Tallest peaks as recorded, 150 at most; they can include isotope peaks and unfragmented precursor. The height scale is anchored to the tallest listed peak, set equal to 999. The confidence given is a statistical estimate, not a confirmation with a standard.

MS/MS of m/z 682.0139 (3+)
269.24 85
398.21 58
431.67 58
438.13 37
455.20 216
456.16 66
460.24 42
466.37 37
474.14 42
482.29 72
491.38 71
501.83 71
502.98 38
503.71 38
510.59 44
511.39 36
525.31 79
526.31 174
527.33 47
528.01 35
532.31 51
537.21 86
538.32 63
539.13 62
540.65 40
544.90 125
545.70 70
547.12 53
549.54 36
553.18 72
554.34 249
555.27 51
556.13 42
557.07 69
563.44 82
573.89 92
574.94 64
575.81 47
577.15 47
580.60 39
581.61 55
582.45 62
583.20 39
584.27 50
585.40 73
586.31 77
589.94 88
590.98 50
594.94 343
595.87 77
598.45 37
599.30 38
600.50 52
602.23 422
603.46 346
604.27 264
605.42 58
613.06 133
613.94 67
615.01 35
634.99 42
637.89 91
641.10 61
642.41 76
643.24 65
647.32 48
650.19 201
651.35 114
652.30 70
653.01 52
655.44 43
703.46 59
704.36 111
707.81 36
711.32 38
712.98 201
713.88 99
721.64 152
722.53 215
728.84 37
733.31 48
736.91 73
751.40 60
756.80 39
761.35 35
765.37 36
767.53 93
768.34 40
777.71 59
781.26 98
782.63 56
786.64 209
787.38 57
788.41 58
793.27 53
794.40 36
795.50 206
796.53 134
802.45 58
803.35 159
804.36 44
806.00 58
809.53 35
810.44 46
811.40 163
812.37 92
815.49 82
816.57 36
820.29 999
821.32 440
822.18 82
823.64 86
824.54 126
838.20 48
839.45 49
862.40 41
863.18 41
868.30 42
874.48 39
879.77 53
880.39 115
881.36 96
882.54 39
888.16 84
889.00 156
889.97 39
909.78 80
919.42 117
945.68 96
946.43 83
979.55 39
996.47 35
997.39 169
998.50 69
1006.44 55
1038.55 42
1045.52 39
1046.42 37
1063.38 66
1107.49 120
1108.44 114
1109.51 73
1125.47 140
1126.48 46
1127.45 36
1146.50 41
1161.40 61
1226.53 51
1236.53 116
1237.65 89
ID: NHTLALTETGSVFAFGENK[+8.0142] - firm
Mods: a heavy SILAC label on K19
Elemental formula: C84[13C]6H138N22[15N]2O30
Theoretical neutral mass: 2043.0153 Da
Precursor error: +2.2 ppm
Cleavages seen: 12 of 18
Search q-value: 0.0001
Precursor neutral mass: 2043.020 Da
Residues whose order the peaks leave open: N1-A5, F13-A14, E17-N18
Matched peaks:
b5^2 or y2: 269.24
y3: 398.21
y4: 455.20
y4 M+1: 456.16
b5: 537.21
b11-18^2: 554.34
b11^2: 563.44
y11-18^2: 573.89
y5: 602.23
b12^2: 613.06
b6: 650.19
b6 M+1: 651.35
b14-18^2: 712.98
b7: 751.40
b15^2: 795.50
y7-17: 803.35
y7-17 M+1: 804.36
y7: 820.29
y7 M+1: 821.32
b8-18: 862.40
b8: 880.39
y8: 919.42
b18^2: 945.68
y9: 1006.44
b10: 1038.55
y10: 1063.38
b11-18: 1107.49
b11: 1125.47
b11 M+1: 1126.48

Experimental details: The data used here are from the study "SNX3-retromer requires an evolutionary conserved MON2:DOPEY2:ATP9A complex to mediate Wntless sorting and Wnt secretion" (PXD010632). The sample under study is from Homo sapiens. Experimental condition: strain: RPE-1; material: cell lysate; extract: GFP nanotrap immunoprecipitation; silac channels: GFP (light), GFP-SNX3 (medium), GFP-SNX12 (heavy). Proteins were proteolysed with trypsin. The instrument in this experiment was LTQ Orbitrap Velos; ions were fragmented by CID. Low-resolution MS/MS; allow 0.5 m/z on fragment masses.